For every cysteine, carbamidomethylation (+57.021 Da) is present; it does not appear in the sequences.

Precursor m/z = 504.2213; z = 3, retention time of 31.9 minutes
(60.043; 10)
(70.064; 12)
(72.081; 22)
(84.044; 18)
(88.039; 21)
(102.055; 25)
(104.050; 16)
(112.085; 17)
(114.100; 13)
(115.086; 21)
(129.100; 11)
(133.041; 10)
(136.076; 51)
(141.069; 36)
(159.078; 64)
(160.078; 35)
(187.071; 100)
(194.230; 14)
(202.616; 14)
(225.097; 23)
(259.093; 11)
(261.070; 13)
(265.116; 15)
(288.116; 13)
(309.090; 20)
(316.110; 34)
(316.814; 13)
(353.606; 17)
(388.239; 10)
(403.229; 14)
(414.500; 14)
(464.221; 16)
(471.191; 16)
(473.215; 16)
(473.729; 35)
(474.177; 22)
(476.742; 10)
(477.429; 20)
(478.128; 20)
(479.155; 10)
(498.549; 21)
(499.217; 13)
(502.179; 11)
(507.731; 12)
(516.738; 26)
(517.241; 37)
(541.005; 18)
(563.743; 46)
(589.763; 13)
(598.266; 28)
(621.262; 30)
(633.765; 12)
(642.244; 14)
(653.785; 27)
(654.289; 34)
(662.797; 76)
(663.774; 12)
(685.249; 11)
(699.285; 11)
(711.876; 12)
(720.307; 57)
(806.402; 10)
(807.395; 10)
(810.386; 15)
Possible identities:
* ADEYSHEEFVER	90%
Mods: none
Theoretical neutral mass: 1509.6372 Da
Mass error: +3.2 ppm
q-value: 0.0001
Species: Haloferax mediterranei
Neutral mass: 1509.642 Da
Annotation: Imm-S 60.043 | Imm-V 72.081 | Imm-E-H2O 84.044 | Imm-D 88.039 | Imm-E 102.055 | Imm-R-NH3 112.085 | Imm-Y 136.076 | a2 159.078 | b2 187.071 | internal-SH 225.097 | internal-EE 259.093 | a3 288.116 | b3 316.110 | y3 403.229 | y7-H2O++ 464.221 | p-NH3+++ 498.549 | y8-H2O++ 507.731 | y8++ 516.738 | y9-NH3++ 589.763 | y9++ 598.266 | y10-H2O++ 653.785 | y10-NH3++ 654.289 | y10++ 662.797 | b6-H2O 685.249 | y11++ 720.307

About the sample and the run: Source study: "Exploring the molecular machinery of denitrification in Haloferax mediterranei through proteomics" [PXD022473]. The material is from Haloferax mediterranei ATCC 33500. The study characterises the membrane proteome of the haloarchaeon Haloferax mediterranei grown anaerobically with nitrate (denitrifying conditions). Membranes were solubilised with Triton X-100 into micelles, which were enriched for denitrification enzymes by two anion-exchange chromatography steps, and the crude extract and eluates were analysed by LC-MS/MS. The protease used was trypsin. Fragmentation technique: CID.